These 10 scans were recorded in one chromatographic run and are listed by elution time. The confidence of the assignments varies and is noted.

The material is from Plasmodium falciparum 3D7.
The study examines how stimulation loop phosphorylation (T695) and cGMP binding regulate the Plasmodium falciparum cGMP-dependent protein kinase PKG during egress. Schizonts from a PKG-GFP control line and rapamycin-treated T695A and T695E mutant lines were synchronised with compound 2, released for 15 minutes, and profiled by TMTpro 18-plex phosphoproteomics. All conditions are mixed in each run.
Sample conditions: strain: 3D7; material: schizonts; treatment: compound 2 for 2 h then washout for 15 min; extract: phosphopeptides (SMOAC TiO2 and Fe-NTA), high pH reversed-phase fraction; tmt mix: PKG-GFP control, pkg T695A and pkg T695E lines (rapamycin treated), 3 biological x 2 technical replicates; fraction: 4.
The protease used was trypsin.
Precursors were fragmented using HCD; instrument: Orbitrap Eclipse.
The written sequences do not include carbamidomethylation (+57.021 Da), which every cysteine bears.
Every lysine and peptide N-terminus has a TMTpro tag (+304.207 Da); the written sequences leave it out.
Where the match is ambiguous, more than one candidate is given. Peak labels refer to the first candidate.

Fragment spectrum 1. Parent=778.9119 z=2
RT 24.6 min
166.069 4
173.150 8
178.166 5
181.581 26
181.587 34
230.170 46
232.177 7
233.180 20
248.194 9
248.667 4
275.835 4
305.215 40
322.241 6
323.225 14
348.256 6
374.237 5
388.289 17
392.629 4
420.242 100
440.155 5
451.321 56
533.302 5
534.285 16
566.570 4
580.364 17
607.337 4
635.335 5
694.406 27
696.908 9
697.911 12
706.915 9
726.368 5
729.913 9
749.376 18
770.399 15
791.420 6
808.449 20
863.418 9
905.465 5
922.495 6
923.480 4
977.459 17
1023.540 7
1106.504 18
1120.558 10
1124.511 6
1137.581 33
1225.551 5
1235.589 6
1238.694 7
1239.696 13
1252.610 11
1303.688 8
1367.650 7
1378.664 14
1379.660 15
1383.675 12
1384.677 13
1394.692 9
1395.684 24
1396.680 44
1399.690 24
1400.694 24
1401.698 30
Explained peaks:
451.321 → y1 +K
580.364 → y2 +E
1023.540 → y7
1137.581 → y8 +N
420.242 → b1 +D
534.285 → b2 +N
977.459 → b7
1106.504 → b8 +E
1120.558 → y8-NH3
770.399 → p-NH3 2+
305.215 → whole tag
What it could be:
1. DNQGNSGEK (prob. 30%)
2. anything else (prob. 70%)

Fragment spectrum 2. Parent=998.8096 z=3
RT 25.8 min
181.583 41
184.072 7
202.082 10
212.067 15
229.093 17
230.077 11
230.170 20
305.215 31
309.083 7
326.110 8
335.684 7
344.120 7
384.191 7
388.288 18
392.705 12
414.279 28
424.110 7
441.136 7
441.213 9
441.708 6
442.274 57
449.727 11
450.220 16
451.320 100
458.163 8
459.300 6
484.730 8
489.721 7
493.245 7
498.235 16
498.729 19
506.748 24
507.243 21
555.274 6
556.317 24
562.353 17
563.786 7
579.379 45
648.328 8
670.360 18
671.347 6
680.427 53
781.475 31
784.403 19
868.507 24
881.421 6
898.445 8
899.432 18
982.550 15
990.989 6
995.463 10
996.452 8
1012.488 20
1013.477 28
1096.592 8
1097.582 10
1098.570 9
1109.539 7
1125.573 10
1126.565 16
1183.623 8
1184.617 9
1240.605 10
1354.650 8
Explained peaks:
451.320 → y1 +K
579.379 → y2 +Q
680.427 → y3 +T
781.475 → y4 +T
868.507 → y5 +S
982.550 → y6 +N
1096.592 → y7 +N
1183.623 → y8 +S
442.274 → b1 +H
556.317 → b2 +N
670.360 → b3 +N
335.684 → b3 2+
784.403 → b4 +N
392.705 → b4 2+
898.445 → b5 +N
449.727 → b5 2+
1012.488 → b6 +N
506.748 → b6 2+
1125.573 → b7 +I
562.353 → y2-NH3
384.191 → b4-NH3 2+
881.421 → b5-NH3
441.213 → b5-NH3 2+
995.463 → b6-NH3
498.235 → b6-NH3 2+
414.279 → a1
1097.582 → a7
184.072 → int. NS-H2O
202.082 → int. NS
229.093 → int. NN
230.077 → int. ND
344.120 → int. NND
458.163 → int. NNND
305.215 → whole tag
1184.617 → y8 13C
What it could be:
1. HNNNNNINNNDNNSNNSTTQK isolated at M+1 (prob. 90%)
PTMs: only the fixed ones; Stretches of unproven order: N8-N13

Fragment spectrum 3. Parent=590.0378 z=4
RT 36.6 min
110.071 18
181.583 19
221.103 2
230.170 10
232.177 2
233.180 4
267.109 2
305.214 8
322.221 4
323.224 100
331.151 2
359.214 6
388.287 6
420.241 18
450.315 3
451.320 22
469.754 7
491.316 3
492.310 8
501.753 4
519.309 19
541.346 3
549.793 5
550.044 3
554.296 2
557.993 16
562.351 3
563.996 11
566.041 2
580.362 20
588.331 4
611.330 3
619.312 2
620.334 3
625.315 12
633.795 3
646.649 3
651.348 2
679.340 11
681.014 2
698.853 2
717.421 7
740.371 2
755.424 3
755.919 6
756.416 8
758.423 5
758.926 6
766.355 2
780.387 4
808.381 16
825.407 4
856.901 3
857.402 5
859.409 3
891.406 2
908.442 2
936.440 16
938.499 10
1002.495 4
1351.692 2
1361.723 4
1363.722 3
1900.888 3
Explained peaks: no assignments
What it could be: unidentified

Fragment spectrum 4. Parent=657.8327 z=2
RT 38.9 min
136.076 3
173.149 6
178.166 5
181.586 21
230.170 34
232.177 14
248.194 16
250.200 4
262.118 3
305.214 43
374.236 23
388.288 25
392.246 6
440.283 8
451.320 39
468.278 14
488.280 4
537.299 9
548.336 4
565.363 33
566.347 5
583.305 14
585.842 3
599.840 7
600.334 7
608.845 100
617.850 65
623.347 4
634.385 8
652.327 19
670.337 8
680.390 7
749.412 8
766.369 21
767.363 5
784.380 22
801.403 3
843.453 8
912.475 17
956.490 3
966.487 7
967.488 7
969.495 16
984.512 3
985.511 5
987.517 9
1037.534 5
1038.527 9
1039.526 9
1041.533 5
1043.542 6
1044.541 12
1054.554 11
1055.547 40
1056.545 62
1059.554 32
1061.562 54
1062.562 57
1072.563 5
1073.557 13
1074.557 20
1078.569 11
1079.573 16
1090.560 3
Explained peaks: no assignments
What it could be: unknown

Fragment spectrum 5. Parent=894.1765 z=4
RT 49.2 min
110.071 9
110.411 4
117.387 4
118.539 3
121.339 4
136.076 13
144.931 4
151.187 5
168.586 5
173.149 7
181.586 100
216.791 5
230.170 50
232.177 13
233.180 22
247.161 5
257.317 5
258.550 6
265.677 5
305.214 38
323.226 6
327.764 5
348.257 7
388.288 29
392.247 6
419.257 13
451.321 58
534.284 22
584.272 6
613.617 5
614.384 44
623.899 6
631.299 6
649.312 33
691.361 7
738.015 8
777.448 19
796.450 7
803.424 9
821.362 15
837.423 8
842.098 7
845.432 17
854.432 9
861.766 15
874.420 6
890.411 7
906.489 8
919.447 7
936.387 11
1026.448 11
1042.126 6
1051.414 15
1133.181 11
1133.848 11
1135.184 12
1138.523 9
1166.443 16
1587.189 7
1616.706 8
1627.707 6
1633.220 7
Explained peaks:
451.321 → y1 +K
614.384 → y2 +Y
777.448 → y3 +Y
906.489 → y4 +E
803.424 → y14 3+
419.257 → b1 +N
534.284 → b2 +D
649.312 → b3 +D
821.362 → b5 +GD
936.387 → b6 +D
1051.414 → b7 +D
1166.443 → b8 +D
738.015 → b14 3+
631.299 → b3-H2O
136.076 → imm Y
305.214 → whole tag
What it could be:
1. NDDGDDDDVNKREDNNNNEYYK (prob. 99%)
PTMs: only the fixed ones; Protein: phenylalanine--tRNA ligase (PF3D7_0109800, Q8I246); Stretches of unproven order: G4-D5, V9-D14

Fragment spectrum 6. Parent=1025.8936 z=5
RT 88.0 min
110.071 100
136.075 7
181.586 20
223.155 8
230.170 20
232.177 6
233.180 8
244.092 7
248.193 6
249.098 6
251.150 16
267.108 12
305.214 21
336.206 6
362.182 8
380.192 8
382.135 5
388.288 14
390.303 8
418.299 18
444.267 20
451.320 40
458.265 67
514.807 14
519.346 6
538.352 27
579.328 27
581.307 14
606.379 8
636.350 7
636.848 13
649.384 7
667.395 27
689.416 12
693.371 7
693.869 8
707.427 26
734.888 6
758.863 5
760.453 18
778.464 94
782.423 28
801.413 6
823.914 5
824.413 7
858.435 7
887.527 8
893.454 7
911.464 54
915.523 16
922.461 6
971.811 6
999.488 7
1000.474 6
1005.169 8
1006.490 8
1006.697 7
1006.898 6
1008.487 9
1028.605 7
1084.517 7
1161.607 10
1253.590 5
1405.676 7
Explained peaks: no assignments
What it could be: none found

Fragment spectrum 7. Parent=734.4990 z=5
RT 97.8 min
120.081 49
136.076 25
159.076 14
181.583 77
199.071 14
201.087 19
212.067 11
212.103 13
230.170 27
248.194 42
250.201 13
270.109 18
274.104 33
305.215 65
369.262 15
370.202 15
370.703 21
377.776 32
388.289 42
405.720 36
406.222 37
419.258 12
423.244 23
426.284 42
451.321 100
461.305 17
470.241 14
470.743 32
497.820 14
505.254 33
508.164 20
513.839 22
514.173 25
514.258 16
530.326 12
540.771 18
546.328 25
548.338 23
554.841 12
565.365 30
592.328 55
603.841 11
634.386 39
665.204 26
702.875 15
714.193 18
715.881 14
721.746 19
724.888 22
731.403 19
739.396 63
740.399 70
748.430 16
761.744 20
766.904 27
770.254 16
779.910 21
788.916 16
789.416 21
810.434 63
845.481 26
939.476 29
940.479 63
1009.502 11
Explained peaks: no assignments
What it could be: unknown

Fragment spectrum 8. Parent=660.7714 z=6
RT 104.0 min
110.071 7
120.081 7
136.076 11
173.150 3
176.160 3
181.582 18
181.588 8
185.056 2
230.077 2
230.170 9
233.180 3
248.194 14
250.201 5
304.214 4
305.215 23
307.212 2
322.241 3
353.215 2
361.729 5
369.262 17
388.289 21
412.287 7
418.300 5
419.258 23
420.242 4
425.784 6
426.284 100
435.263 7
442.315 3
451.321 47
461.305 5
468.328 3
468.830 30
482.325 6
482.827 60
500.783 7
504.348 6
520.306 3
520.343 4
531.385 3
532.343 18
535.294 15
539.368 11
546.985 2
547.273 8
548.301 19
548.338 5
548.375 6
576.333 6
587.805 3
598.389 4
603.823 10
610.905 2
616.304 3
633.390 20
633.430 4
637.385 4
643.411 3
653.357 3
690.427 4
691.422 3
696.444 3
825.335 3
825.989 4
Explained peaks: no assignments
What it could be: no reliable match

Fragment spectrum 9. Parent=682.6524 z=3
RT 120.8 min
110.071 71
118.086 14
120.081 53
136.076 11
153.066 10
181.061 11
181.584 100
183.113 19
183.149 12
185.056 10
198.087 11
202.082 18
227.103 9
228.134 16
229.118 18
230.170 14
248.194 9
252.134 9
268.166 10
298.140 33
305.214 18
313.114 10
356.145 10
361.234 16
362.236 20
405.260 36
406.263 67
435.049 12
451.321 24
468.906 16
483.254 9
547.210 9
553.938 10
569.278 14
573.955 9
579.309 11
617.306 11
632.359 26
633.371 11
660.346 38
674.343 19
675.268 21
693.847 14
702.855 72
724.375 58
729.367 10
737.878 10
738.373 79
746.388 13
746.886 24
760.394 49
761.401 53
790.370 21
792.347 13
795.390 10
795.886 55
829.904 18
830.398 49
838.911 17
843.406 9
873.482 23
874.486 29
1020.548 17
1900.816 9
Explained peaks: no assignments
What it could be: unidentified

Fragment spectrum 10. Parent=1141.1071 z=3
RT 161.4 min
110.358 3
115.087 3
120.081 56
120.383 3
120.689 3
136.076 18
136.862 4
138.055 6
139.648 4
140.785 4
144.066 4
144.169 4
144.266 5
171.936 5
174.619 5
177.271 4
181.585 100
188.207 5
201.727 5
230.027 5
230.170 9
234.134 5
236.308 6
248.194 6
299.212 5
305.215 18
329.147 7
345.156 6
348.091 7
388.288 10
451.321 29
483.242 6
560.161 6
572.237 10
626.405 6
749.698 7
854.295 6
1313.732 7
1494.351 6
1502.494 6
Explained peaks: no assignments
What it could be: no confident match